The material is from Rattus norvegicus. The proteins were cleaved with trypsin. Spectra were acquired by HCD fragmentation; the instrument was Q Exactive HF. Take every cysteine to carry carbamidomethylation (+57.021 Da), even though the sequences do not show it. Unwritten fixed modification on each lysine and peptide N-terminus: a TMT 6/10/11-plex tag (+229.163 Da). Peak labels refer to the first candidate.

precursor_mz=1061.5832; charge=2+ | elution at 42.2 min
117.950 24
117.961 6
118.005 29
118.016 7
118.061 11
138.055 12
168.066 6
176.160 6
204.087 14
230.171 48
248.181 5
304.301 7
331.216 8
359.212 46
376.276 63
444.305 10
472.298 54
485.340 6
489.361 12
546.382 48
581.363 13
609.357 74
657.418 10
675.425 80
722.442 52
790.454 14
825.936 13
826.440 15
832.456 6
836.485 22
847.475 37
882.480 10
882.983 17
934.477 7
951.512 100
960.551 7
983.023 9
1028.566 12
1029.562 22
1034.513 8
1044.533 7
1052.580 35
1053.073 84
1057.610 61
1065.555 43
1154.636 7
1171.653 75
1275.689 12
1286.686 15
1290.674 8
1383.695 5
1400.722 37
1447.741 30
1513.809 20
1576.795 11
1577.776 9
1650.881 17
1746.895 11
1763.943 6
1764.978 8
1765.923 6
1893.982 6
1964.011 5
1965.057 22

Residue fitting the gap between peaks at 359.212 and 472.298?
The match is leucine or isoleucine (L/I): gap 113.086, residue mass 113.084.

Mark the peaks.
230.171 -> whole tag; 331.216 -> a1; 359.212 -> b1; 376.276 -> y1; 444.305 -> a2; 472.298 -> b2; 489.361 -> y2; 546.382 -> y3; 581.363 -> a3; 609.357 -> b3; 657.418 -> y4-H2O; 675.425 -> y4; 722.442 -> b4; 790.454 -> y5; 825.936 -> y13²⁺; 826.440 -> y13²⁺ iso1; 836.485 -> b5; 847.475 -> y6; 882.480 -> y14²⁺; 882.983 -> y14²⁺ iso1; 934.477 -> b6-NH3; 951.512 -> b6; 960.551 -> y7; 1052.580 -> parent-H2O²⁺; 1053.073 -> parent-NH3²⁺; 1057.610 -> y8; 1065.555 -> b7; 1154.636 -> y9-NH3; 1171.653 -> y9; 1275.689 -> b9; 1286.686 -> y10; 1383.695 -> y11-NH3; 1400.722 -> y11; 1447.741 -> b11; 1513.809 -> y12; 1576.795 -> b12; 1650.881 -> y13; 1746.895 -> b14; 1763.943 -> y14

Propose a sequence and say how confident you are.
  ELHLNDNPLGDEGLK (prob. 0.99)

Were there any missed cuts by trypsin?
Count: 0.

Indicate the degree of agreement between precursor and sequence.
The calculated m/z is 1061.5809, so the error is +2.2 ppm.